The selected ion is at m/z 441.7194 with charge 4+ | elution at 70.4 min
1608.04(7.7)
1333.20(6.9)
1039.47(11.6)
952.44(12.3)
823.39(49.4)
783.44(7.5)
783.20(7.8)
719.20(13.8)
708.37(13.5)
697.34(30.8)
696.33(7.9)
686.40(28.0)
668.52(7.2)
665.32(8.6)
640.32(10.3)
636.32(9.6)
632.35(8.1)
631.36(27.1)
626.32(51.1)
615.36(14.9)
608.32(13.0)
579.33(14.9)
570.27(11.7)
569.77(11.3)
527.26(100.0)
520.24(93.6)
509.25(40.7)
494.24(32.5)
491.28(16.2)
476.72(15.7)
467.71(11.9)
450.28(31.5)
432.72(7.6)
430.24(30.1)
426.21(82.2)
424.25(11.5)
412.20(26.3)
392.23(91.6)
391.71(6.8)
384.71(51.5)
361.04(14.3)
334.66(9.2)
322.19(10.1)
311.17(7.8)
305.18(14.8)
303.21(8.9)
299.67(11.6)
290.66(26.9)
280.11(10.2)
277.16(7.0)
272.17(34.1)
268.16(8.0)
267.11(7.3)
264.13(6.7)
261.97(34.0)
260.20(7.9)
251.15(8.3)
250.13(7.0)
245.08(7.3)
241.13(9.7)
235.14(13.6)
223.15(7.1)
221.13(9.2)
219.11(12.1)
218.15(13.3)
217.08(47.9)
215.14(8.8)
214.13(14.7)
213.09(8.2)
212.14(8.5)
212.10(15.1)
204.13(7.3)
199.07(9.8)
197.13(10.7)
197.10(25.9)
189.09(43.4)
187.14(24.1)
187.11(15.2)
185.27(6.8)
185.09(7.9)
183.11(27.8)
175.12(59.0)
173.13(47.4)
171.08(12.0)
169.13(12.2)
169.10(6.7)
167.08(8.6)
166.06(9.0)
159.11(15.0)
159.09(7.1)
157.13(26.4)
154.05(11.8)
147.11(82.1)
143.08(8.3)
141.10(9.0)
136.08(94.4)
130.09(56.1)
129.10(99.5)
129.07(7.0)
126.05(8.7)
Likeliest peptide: GRPDTVVSEDEEFRK
Chance of being right: 99%
PTMs: none; Chemical formula: C74H118N22O28; Calculated mass: 1762.8486 Da; Precursor error: -0.1 ppm; Bond coverage: 12 of 14; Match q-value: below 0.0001; Protein match: acetyl-CoA C-acetyltransferase (TRIADDRAFT_60963, B3S9M7); Location: 232-246
Labelled peaks: y1 at 147.11; y2 at 303.21; y3 at 450.28; y4 at 579.33; y5 at 708.37; y6 at 823.39; y6(2+) at 412.20; y7 at 952.44; y7(2+) at 476.72; y8 at 1039.47; y8(2+) at 520.24; y9(2+) at 569.77; b2 at 214.13; b4 at 426.21; b5 at 527.26; b5(2+) at 264.13; b6 at 626.32; y1-18 at 129.10; y1-17 at 130.09; y7-18(2+) at 467.71; b2-17 at 197.10; b5-18 at 509.25; b6-18 at 608.32; y9(2+) iso1 at 570.27

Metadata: Species of origin: Trichoplax sp. H2. Sample conditions: material: whole animals. Proteins were cut into peptides with trypsin. The measurements used Q Exactive as the mass spectrometer and HCD for fragmentation.